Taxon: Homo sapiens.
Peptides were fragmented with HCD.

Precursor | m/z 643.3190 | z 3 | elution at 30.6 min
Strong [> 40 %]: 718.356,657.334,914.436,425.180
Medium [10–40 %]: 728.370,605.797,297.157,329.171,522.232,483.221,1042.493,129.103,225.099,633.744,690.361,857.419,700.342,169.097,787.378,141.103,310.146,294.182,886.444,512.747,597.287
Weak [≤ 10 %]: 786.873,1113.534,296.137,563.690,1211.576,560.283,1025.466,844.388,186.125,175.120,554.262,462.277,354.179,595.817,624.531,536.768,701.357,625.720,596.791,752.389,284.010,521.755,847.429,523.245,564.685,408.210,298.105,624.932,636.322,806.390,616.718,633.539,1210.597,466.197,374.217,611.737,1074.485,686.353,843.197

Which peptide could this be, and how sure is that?
SHAEPPVPAQGEAPGEQAR (0.99)

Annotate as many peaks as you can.
int. PA-CO 141.103, int. PA 169.097, y1 175.120, b2 225.099, int. PPV 294.182, b3 296.137, int. PAQ 297.157, b6^2 310.146, y6^2 329.171, int. PAQG 354.179, y3 374.217, b8^2 408.210, b4 425.180, int. PPVPA 462.277, int. PAQGE 483.221, y10-H2O^2 512.747, y10^2 521.755, b5 522.232, int. PAQGEA 554.262, y5 560.283, y12-H2O^2 596.791, y12-NH3^2 597.287, y12^2 605.797, y6 657.334, a7 690.361, b7-H2O 700.342, b7 718.356, y7 728.370, y15^2 752.389, y8 857.419, b9 886.444, y9 914.436, y10-NH3 1025.466, y10 1042.493, y11 1113.534, y12 1210.597

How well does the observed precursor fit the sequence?
A theoretical m/z of 643.3134 puts the error at +8.7 ppm.